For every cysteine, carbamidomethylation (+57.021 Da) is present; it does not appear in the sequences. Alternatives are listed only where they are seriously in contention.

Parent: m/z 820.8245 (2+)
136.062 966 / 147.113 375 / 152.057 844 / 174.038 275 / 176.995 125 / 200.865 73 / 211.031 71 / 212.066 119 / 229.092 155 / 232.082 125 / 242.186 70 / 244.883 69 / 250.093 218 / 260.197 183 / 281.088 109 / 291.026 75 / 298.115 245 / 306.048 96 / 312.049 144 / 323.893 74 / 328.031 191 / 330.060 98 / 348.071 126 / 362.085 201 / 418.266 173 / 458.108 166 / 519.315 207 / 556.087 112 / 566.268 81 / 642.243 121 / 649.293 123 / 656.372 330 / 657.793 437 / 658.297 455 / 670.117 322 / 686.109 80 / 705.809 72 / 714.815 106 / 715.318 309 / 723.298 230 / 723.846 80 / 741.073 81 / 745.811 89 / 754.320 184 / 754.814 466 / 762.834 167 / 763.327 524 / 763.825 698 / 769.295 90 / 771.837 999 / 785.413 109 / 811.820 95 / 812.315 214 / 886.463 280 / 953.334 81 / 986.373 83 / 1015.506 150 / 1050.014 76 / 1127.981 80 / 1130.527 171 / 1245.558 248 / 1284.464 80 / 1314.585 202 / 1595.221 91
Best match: NNS[Phospho]DDETEHTSAIK
Reliability: 0.99
Not ruled out: n/a
Modified residues: phosphorylation on S3; Calculated mass: 1639.6363 Da; Precursor error: -1.1 ppm; Explained intensity: 40%; Precursor neutral mass: 1639.634 Da; Residues whose order the peaks leave open: S11-A12
Fragment matches: 771.837 -> precursor-H3PO4^2+, 658.297 -> y12-H3PO4^2+ isotope, 657.793 -> y12-H3PO4^2+, 147.113 -> y1, 656.372 -> y6, 886.463 -> y8, 1245.558 -> y11, 298.115 -> b3-H3PO4, 812.315 -> precursor-NH3^2+, 519.315 -> y5, 1314.585 -> y12-H3PO4, 260.197 -> y2, 418.266 -> y4, 1130.527 -> y10, 229.092 -> b2, 1015.506 -> y9, 642.243 -> b12-H3PO4^2+, 212.066 -> b2-NH3, 785.413 -> y7, 714.815 -> y13-H3PO4^2+, 811.820 -> precursor-H2O^2+, 242.186 -> y2-H2O

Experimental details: The study's record names Saccharomyces cerevisiae and Homo sapiens. Sample conditions: extract: phosphopeptides (Fe(III)-IMAC enrichment). Instrument = Orbitrap Fusion Lumos.